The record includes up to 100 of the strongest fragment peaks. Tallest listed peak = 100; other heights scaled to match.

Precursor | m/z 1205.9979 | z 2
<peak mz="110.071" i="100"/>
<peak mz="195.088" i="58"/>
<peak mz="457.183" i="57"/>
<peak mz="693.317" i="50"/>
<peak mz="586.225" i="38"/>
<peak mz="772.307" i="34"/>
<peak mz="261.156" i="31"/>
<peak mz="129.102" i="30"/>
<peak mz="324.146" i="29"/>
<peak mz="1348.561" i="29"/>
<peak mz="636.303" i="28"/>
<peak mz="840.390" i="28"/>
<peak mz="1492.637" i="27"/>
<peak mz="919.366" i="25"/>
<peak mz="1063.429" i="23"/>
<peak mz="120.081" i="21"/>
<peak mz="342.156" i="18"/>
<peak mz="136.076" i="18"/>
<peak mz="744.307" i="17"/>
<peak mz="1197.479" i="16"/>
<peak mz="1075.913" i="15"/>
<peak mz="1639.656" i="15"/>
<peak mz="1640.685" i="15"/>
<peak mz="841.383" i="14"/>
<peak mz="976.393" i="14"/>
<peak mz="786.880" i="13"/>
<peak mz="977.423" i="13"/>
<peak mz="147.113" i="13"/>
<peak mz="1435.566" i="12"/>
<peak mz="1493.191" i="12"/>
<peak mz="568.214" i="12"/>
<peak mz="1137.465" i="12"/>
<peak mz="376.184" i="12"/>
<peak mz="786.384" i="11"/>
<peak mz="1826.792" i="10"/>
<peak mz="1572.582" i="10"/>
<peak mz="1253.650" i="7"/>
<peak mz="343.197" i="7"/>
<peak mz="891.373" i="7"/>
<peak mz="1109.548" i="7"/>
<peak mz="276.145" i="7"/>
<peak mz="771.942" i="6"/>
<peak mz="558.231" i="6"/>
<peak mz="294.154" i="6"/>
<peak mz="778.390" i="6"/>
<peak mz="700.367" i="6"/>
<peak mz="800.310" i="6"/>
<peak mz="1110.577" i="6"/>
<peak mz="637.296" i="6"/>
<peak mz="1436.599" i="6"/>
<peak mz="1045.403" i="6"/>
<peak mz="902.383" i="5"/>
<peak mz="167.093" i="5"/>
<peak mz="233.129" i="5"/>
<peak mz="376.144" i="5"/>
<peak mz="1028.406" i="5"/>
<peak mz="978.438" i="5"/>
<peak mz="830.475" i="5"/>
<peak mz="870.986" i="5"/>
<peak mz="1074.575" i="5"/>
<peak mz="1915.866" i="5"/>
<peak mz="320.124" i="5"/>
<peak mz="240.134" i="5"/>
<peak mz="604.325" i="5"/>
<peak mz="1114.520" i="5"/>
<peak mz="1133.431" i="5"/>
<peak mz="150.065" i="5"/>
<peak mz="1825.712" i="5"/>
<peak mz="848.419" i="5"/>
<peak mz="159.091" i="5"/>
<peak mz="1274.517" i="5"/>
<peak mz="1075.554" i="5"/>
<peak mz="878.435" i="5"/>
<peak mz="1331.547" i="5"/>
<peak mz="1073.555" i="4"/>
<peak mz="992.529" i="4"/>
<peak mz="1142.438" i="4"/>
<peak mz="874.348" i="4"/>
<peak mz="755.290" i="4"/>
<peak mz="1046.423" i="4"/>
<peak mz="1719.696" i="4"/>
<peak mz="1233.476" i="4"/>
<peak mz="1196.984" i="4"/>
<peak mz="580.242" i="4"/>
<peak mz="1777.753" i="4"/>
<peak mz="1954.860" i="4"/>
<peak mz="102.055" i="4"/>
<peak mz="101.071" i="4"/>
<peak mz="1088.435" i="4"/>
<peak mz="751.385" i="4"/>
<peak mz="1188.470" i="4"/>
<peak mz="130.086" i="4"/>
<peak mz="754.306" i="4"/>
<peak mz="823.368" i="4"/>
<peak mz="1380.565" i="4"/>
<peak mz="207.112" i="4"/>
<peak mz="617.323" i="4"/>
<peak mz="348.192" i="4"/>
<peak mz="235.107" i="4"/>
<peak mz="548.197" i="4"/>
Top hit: HGFDEWFGSPNC[Carbamidomethyl]HFGPYDNK (prob. 99%)
Mods: carbamidomethylation on C12 | Molecular formula: C110H139N29O32S | Theoretical neutral mass: 2409.9862 Da | Share of listed intensity explained: 69% | Bond coverage: 15 of 19 | Source protein: N-acetylgalactosamine-6-sulfatase (GALNS, P34059)
Peak labels: y_1 at 147.11 | y_2 at 261.16 | y_3 at 376.18 | y_5 at 636.30 | y_6 at 693.32 | y_7 at 840.39 | y_9 at 1137.47 | y_11 at 1348.56 | y_13 at 1492.64 | b_2 at 195.09 | b_3 at 342.16 | b_4 at 457.18 | b_5 at 586.23 | b_6 at 772.31 | b_7 at 919.37 | b_8 at 976.39 | b_9 at 1063.43 | b_11 at 1274.52 | b_18++ at 1075.91 | y_1-H2O at 129.10 | y_1-NH3 at 130.09 | y_7-NH3 at 823.37 | y_11-NH3 at 1331.55 | b_3-H2O at 324.15 | b_5-H2O at 568.21 | b_6-H2O at 754.31 | b_9-H2O at 1045.40 | a_2 at 167.09 | a_5 at 558.23 | a_6 at 744.31 | a_7 at 891.37 | precursor-H2O++ at 1196.98 | precursor-NH3++ at 1197.48 | internal GFD at 320.12 | immonium E at 102.06 | immonium H at 110.07 | immonium F at 120.08 | immonium Y at 136.08 | immonium W at 159.09

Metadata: The origin of the sample is Homo sapiens. Recorded for this sample: run type: fraction series; strain: HCCLM3; material: cells; health: hepatocellular carcinoma; method: Q Exactive, data-dependent LC-MS/MS. The fragmentation method was HCD.